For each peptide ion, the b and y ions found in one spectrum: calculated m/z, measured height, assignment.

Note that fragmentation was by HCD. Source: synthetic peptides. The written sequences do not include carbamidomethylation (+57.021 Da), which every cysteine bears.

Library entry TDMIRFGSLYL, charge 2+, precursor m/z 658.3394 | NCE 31
[132.102,16] y1
[217.082,15] b2
[295.165,52] y2
[348.122,7] b3
[454.718,3] b8(2+)
[461.206,1] b4
[511.260,3] b9(2+)
[592.792,1] b10(2+)
[617.308,10] b5
[699.371,1] y6
[764.376,2] b6
[821.397,4] b7
[855.472,13] y7
[908.429,25] b8
[968.556,10] y8
[1021.514,100] b9
[1099.597,12] y9
[1184.577,21] b10
[1214.624,2] y10

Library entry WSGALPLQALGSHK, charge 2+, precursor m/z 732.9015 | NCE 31
[147.113,2] y1
[274.119,8] b2
[284.172,4] y2
[331.140,11] b3
[371.204,3] y3
[402.177,19] b4
[428.225,13] y4
[475.775,12] y9(2+)
[515.261,10] b5
[532.317,4] y10(2+)
[541.309,7] y5
[612.346,10] y6
[639.862,2] y13(2+)
[740.405,6] y7
[853.457,9] b8
[950.542,100] y9
[1063.626,11] y10
[1134.663,2] y11
[1191.684,10] y12
[1278.716,6] y13

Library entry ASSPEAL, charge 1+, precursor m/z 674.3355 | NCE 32
[132.102,6] y1
[159.076,1] b2
[203.139,6] y2
[246.108,1] b3
[332.182,5] y3
[343.161,3] b4
[429.234,100] y4
[472.204,10] b5
[516.266,15] y5
[543.241,6] b6

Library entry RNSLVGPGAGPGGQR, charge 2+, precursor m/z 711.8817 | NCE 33
[175.119,94] y1
[271.151,16] b2
[358.183,12] b3
[471.267,30] b4
[476.752,10] y11(2+)
[514.273,15] y5
[570.336,65] b5
[571.295,21] y6
[627.357,32] b6
[633.831,9] y14(2+)
[642.332,15] y7
[699.353,10] y8
[781.432,16] b8
[796.406,51] y9
[852.469,32] b9
[853.427,100] y10
[909.490,71] b10
[952.496,44] y11
[1063.564,19] b12
[1065.580,21] y12
[1120.586,17] b13
[1152.612,38] y13
[1248.644,34] b14
[1266.655,85] y14

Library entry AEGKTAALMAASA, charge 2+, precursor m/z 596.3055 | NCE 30
[177.087,100] y2
[201.087,13] b2
[248.124,23] y3
[319.161,5] y4
[371.708,10] b8(2+)
[386.203,7] b4
[437.229,70] b9(2+)
[450.202,9] y5
[472.747,72] b10(2+)
[508.266,8] b11(2+)
[551.782,9] b12(2+)
[558.288,10] b6
[629.325,19] b7
[742.409,85] b8
[873.450,61] b9
[944.487,37] b10
[1015.524,31] b11

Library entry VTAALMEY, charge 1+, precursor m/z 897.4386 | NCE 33
[182.081,22] y1
[201.123,26] b2
[272.160,38] b3
[343.198,100] b4
[442.164,13] y3
[456.282,37] b5
[587.322,13] b6
[716.365,12] b7

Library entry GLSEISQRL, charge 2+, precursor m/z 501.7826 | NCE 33
[132.102,9] y1
[171.113,30] b2
[252.150,1] y4(2+)
[258.145,12] b3
[288.203,7] y2
[308.692,2] y5(2+)
[387.187,4] b4
[416.262,11] y3
[436.235,2] b8(2+)
[503.294,100] y4
[587.304,20] b6
[616.378,77] y5
[745.420,28] y6
[832.452,81] y7
[871.463,1] b8

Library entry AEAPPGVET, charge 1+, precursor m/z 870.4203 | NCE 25
[272.124,1] b3
[369.177,2] b4
[502.251,5] y5
[523.251,2] b6
[599.304,100] y6
[622.320,25] b7
[670.341,15] y7
[751.362,8] b8

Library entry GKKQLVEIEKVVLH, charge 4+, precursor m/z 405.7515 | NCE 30
[156.077,100] y1
[184.618,2] y3(2+)
[186.124,9] b2
[221.642,2] b4(2+)
[234.152,7] y4(2+)
[242.150,2] y6(3+)
[269.161,36] y2
[278.184,7] b5(2+)
[298.200,8] y5(2+)
[314.219,19] b3
[327.719,8] b6(2+)
[355.882,2] y9(3+)
[362.721,2] y6(2+)
[368.229,37] y3
[392.240,7] b7(2+)
[418.259,3] b11(3+)
[419.263,13] y7(2+)
[442.277,12] b4
[448.782,5] b8(2+)
[467.298,30] y4
[478.961,4] y12(3+)
[483.785,25] y8(2+)
[513.303,4] b9(2+)
[533.319,14] y9(2+)
[555.361,12] b5
[577.351,3] b10(2+)
[589.861,3] y10(2+)
[595.393,13] y5
[626.885,4] b11(2+)
[654.430,6] b6
[676.419,2] b12(2+)
[724.435,12] y6
[783.472,10] b7
[837.519,5] y7
[896.556,4] b8
[966.562,2] y8
[1025.599,3] b9

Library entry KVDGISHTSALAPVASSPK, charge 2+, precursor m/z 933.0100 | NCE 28
[244.166,100] y2
[331.198,35] y3
[343.198,30] b3
[418.230,19] y4
[489.267,37] y5
[513.303,56] b5
[600.335,26] b6
[685.388,84] y7
[724.399,9] b15(2+)
[737.394,44] b7
[756.425,47] y8
[761.915,91] y16(2+)
[811.431,9] b17(2+)
[819.428,67] y17(2+)
[838.442,40] b8
[859.957,7] b18(2+)
[868.963,28] y18(2+)
[869.509,35] y9
[925.474,9] b9
[940.546,23] y10
[996.511,21] b10
[1027.578,53] y11
[1109.595,33] b11
[1128.626,53] y12
[1180.632,67] b12
[1265.685,35] y13
[1352.717,72] y14
[1376.753,16] b14
[1447.790,19] b15
[1522.822,21] y16
[1621.854,9] b17

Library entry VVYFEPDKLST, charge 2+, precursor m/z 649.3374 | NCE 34
[120.066,25] y1
[199.144,100] b2
[207.098,16] y2
[330.682,3] y6(2+)
[362.207,28] b3
[448.277,17] y4
[509.276,3] b4
[563.304,5] y5
[638.318,3] b5
[660.356,93] y6
[735.371,1] b6
[789.399,20] y7
[936.467,17] y8
[1091.577,4] b9
[1099.531,20] y9
[1198.599,2] y10